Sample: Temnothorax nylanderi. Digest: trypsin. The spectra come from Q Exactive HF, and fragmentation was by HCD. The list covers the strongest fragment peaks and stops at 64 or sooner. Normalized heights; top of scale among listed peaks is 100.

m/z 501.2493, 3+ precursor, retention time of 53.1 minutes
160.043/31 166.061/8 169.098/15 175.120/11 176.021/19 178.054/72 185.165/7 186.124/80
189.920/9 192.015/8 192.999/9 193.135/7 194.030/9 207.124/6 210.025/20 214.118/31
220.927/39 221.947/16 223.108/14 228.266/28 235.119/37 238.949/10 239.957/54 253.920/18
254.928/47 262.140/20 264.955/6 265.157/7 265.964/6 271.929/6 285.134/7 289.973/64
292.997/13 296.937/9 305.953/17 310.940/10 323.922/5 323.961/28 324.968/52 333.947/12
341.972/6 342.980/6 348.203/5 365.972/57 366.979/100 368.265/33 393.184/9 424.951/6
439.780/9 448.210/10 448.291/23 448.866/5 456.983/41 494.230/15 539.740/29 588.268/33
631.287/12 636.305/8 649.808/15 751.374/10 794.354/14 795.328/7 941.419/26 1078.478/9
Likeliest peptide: NVLPHFYHTMDK
ID confidence: 99%
PTMs: none; Formula: C69H100N18O18S; Error: +5.1 ppm; Share of listed intensity explained: 21%; Bonds covered: 9 of 11; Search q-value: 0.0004; Source protein: Venom dipeptidyl peptidase 4 (DBV15_05223, A0A4S2KLZ2); Precursor neutral mass: 1500.726 Da; Order taken from the database: N1-V2, D11-K12
Peak annotations:
160.043/31 [n/a] 166.061/8 [n/a] 169.098/15 [n/a] 175.120/11 [n/a] 176.021/19 [n/a] 178.054/72 [n/a] 185.165/7 [n/a] 186.124/80 [a2]
189.920/9 [n/a] 192.015/8 [n/a] 192.999/9 [n/a] 193.135/7 [n/a] 194.030/9 [n/a] 207.124/6 [n/a] 210.025/20 [n/a] 214.118/31 [b2]
220.927/39 [n/a] 221.947/16 [n/a] 223.108/14 [n/a] 228.266/28 [n/a] 235.119/37 [n/a] 238.949/10 [n/a] 239.957/54 [n/a] 253.920/18 [n/a]
254.928/47 [n/a] 262.140/20 [y2] 264.955/6 [n/a] 265.157/7 [n/a] 265.964/6 [n/a] 271.929/6 [n/a] 285.134/7 [n/a] 289.973/64 [n/a]
292.997/13 [n/a] 296.937/9 [n/a] 305.953/17 [n/a] 310.940/10 [n/a] 323.922/5 [n/a] 323.961/28 [n/a] 324.968/52 [n/a] 333.947/12 [n/a]
341.972/6 [n/a] 342.980/6 [n/a] 348.203/5 [internal-LPH] 365.972/57 [n/a] 366.979/100 [n/a] 368.265/33 [n/a] 393.184/9 [y3] 424.951/6 [n/a]
439.780/9 [n/a] 448.210/10 [n/a] 448.291/23 [n/a] 448.866/5 [n/a] 456.983/41 [n/a] 494.230/15 [y4] 539.740/29 [y8++] 588.268/33 [y9++]
631.287/12 [y5] 636.305/8 [y10-NH3++] 649.808/15 [n/a] 751.374/10 [n/a] 794.354/14 [y6] 795.328/7 [n/a] 941.419/26 [y7] 1078.478/9 [y8]